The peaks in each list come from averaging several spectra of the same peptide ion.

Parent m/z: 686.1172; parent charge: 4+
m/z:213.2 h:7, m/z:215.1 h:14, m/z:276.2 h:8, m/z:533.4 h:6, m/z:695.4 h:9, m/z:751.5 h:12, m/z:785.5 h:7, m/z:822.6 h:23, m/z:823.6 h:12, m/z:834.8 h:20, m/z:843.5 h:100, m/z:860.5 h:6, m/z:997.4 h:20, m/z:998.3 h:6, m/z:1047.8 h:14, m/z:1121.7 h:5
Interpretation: TITGFQTHSTPVLLAAGERAELATEK, 0.60; else another sequence or form, 0.40
Assigned peaks: 843.5: y24^3+, 834.8: y16^2+, 997.4: y19^2+, 1047.8: y20^2+, 215.1: b2, 276.2: y2

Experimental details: organism=Zea mays. The peptide ions were fragmented by HCD. Fragment masses are of low resolution, good to about 0.5 m/z.